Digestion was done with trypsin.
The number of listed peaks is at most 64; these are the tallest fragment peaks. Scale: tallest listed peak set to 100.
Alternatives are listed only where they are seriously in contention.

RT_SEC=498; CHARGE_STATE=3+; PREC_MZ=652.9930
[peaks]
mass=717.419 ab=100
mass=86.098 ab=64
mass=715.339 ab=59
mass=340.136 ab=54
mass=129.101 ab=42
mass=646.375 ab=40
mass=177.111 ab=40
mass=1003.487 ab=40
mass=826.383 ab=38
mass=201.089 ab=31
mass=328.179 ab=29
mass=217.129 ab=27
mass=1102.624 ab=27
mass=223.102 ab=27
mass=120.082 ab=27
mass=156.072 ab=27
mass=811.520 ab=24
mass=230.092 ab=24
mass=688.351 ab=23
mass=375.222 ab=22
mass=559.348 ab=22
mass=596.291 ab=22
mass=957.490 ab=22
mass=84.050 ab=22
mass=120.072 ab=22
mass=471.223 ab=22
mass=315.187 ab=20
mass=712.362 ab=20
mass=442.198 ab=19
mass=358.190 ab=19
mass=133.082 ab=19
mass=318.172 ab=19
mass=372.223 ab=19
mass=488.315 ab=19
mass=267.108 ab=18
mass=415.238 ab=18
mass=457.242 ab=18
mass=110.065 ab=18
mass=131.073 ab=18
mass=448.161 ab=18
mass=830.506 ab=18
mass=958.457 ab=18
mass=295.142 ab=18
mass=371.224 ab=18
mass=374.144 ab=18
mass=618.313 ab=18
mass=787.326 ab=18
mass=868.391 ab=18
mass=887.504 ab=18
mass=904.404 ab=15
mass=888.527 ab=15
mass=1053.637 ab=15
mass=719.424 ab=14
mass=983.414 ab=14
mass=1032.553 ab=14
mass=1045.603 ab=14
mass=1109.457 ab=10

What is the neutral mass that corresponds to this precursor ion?
With 1.00728 as the proton mass, (m/z − 1.00728) × 3 = 1955.957 Da.

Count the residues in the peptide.
Residue count: 19.

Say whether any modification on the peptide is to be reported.
No, none.

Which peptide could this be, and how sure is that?
GVSYFDWGASGLASALVEK (99%)

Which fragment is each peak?
y3 = 375.222, y4 = 488.315, y5 = 559.348, y6 = 646.375, y7 = 717.419, y8 = 830.506, y9 = 887.504, y11 = 1045.603, y12 = 1102.624, b9 = 983.414, y6-NH3 2+ = 315.187, b11-H2O = 1109.457, a2 = 129.101, imm(L/I) = 86.098, imm(F) = 120.082

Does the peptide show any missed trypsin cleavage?
No missed cleavages.

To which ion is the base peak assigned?
The signal at m/z 717.419 is annotated y7: the last 7 residues (ASALVEK), charge 1+.